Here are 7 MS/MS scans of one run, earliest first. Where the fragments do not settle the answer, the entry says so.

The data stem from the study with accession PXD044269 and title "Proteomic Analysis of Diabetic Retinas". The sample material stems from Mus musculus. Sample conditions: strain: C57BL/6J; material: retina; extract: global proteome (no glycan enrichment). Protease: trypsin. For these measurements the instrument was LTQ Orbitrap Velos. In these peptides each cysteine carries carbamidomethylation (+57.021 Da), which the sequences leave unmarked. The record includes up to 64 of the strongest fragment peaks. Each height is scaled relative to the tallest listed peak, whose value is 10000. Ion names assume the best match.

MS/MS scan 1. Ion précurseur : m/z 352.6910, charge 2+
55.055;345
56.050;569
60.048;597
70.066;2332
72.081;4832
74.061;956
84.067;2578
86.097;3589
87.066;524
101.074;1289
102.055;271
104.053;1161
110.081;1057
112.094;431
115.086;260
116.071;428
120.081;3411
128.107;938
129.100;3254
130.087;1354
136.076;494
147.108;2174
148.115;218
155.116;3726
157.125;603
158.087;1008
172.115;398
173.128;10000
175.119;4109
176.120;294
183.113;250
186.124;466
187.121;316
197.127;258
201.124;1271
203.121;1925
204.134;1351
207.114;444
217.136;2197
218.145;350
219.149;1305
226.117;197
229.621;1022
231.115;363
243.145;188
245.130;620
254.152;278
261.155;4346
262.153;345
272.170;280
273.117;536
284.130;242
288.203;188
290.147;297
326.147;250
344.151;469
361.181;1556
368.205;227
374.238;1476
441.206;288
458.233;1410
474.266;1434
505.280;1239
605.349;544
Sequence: no reliable match

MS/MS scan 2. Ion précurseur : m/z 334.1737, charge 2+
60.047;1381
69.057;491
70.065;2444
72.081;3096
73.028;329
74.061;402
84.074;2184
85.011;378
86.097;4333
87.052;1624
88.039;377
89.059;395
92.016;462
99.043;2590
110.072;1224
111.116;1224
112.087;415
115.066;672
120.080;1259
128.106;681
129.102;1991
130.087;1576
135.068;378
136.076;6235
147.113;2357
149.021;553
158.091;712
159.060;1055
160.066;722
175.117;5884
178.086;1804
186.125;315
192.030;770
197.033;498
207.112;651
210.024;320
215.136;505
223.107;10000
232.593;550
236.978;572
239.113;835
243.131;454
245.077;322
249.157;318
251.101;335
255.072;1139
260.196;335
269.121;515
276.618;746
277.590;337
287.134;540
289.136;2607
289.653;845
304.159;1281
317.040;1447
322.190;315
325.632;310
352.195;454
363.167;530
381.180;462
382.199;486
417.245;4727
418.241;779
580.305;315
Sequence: unassigned

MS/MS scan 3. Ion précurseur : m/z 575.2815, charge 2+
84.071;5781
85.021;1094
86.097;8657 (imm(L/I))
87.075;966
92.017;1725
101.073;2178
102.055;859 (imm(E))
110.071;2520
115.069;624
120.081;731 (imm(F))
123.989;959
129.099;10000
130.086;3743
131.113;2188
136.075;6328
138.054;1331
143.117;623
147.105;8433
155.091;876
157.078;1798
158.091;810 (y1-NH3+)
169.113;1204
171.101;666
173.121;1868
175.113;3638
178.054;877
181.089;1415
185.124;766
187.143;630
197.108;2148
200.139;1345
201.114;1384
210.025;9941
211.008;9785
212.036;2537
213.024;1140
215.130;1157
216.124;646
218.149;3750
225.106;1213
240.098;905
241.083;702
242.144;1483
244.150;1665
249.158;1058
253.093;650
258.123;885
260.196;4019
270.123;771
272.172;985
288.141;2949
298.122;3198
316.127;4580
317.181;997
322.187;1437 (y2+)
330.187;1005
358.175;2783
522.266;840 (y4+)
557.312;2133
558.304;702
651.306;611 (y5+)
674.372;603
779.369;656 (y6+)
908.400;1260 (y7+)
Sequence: LQEQEAEFR - 0.80

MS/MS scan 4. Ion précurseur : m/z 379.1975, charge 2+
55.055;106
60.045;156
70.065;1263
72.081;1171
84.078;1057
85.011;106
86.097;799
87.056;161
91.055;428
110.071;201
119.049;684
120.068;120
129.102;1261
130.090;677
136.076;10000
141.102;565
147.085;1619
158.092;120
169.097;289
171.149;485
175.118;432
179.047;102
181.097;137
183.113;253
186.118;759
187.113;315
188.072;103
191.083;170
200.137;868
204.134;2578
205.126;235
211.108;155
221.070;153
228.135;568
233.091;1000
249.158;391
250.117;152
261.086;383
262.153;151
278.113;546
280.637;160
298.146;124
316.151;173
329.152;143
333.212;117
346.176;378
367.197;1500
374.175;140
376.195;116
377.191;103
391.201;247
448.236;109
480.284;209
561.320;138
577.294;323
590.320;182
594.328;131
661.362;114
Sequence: no peptide assigned

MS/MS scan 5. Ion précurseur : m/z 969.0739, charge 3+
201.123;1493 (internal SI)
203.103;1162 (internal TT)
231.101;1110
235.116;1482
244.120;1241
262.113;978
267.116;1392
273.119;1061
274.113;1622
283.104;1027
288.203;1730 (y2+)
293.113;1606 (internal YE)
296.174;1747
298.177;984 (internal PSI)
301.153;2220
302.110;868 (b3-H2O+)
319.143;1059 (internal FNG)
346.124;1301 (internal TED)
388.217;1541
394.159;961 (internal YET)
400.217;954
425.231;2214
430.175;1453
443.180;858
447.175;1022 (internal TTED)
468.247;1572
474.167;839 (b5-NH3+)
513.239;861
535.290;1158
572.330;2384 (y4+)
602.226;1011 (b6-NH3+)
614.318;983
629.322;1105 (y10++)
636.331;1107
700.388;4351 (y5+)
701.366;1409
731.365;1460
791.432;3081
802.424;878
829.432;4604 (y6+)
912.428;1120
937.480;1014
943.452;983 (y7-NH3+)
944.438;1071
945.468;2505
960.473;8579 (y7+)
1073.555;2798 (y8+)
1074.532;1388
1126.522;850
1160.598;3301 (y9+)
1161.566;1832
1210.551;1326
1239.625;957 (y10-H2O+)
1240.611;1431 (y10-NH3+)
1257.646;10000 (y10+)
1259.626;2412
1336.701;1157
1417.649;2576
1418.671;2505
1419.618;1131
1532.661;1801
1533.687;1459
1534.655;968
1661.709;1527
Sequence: GDFNGQMYETTEDCPSIMEQFHLR - 0.90

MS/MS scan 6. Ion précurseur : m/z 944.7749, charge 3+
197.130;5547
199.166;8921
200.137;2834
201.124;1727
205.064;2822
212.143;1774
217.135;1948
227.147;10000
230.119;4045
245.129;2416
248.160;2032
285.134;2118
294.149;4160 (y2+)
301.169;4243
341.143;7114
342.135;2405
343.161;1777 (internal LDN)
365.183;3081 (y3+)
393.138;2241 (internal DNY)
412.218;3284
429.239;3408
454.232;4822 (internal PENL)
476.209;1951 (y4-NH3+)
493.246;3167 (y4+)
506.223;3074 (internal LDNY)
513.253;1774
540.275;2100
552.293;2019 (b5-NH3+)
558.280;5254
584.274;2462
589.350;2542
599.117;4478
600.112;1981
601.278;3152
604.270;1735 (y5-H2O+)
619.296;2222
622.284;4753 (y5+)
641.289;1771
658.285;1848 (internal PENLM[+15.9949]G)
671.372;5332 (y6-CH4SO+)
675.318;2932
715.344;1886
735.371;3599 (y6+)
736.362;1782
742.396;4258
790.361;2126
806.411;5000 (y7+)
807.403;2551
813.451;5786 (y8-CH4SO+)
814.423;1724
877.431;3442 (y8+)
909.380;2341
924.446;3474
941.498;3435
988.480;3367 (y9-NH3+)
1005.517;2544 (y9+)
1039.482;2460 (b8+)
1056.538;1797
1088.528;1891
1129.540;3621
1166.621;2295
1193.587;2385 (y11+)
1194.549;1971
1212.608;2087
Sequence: ILLDNYCFPENLM[+15.9949]GMQAAIEQAM[+15.9949]K - 0.85; ILLDNYCFPENLMGM[+15.9949]QAAIEQAM[+15.9949]K - 0.05

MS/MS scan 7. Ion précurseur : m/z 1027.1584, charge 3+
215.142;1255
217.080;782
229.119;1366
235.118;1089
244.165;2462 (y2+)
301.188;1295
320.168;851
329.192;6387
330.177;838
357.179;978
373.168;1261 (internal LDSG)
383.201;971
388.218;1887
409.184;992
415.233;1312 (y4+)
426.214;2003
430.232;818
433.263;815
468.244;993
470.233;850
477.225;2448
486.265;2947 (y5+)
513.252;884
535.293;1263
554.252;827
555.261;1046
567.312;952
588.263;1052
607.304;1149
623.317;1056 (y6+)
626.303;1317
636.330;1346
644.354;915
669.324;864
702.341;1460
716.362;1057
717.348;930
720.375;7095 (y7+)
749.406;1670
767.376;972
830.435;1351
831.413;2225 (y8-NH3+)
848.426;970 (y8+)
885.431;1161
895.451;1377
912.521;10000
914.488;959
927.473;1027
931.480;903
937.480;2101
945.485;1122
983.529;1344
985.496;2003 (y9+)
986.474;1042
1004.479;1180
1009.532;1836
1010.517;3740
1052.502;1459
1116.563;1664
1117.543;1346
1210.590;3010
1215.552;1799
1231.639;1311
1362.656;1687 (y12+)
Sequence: TVLDSGISELM[+15.9949]THMWFVMHQPHAGNPK - 0.45; TVLDSGISELMTHM[+15.9949]WFVMHQPHAGNPK - 0.40